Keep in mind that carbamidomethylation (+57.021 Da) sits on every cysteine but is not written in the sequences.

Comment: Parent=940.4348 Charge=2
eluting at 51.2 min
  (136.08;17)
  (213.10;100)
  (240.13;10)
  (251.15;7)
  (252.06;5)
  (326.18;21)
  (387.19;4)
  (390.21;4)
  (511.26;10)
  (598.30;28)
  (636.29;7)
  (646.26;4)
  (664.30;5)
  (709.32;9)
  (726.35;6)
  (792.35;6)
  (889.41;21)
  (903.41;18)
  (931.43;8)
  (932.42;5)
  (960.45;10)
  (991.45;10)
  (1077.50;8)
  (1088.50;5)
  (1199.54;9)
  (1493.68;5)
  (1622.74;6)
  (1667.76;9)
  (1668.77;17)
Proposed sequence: KEEGGYQQAYQSGQLHG (confident, 99%)
PTMs: none; Calculated monoisotopic mass: 1878.8497 Da; Precursor error: +2.9 ppm; Explained intensity: 85%; Cleavages seen: 10 of 16; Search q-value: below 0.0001; Protein's organism: Nematostella vectensis; Observed mass: 1878.855 Da; Stretches of unproven order: K1-E3, G4-Y6, G13-Q14, H16-G17
Interpreted peaks:
  (136.08;17) = imm(Y)
  (213.10;100) = y2
  (240.13;10) = b2-H2O
  (251.15;7) = internal LH
  (252.06;5) = none
  (326.18;21) = y3
  (387.19;4) = b3
  (390.21;4) = none
  (511.26;10) = y5
  (598.30;28) = y6
  (636.29;7) = none
  (646.26;4) = none
  (664.30;5) = b6
  (709.32;9) = y7-NH3
  (726.35;6) = y7
  (792.35;6) = b7
  (889.41;21) = y8
  (903.41;18) = none
  (931.43;8) = precursor-H2O 2+
  (932.42;5) = none
  (960.45;10) = y9
  (991.45;10) = b9
  (1077.50;8) = none
  (1088.50;5) = y10
  (1199.54;9) = y11-NH3
  (1493.68;5) = y14
  (1622.74;6) = none
  (1667.76;9) = b15
  (1668.77;17) = b15 isotope

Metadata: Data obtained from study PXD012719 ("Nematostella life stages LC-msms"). Sample species: Nematostella vectensis. Digestion enzyme: trypsin. Recorded with HCD fragmentation (instrument: Q Exactive).